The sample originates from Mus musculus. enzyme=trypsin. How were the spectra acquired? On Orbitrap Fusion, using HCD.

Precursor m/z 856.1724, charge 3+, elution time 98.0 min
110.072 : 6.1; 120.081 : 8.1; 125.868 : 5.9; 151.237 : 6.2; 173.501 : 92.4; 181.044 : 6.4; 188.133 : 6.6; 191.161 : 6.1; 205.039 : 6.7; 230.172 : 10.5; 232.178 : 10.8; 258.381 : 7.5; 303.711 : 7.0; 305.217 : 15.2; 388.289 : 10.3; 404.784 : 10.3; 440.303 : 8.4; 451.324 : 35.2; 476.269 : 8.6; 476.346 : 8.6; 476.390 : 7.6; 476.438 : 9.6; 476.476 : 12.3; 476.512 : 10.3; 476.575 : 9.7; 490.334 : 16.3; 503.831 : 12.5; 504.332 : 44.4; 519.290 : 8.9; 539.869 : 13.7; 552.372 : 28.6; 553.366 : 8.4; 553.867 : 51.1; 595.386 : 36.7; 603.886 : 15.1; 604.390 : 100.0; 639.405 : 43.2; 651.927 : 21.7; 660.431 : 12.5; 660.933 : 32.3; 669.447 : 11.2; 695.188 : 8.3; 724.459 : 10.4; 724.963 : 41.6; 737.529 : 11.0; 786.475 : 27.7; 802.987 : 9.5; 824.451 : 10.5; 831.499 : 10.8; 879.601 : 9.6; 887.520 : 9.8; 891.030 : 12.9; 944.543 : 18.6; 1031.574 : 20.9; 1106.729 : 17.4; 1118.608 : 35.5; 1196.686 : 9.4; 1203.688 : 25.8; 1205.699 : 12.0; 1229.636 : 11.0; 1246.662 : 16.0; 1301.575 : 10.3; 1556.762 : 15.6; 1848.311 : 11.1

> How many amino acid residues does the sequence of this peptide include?
Peptide length = 16 residues.

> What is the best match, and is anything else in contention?
- (+304.21)-K(+304.21)AAQVTIQSSGTFSTK(+304.21)	high

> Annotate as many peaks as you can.
120.081 (Imm-F); 305.217 (tag ion); 404.784 (b2++); 440.303 (b3++); 451.324 (y1); 504.332 (b4++); 552.372 (y2); 553.867 (b5++); 595.386 (b6-H2O++); 604.390 (b6++); 639.405 (y3); 651.927 (b7-H2O++); 660.933 (b7++); 724.963 (b8++); 737.529 (b1); 786.475 (y4); 802.987 (b10-H2O++); 831.499 (b11-H2O++); 879.601 (b3); 887.520 (y5); 891.030 (b12++); 944.543 (y6); 1031.574 (y7); 1106.729 (b5); 1118.608 (y8); 1229.636 (y9-NH3); 1246.662 (y9)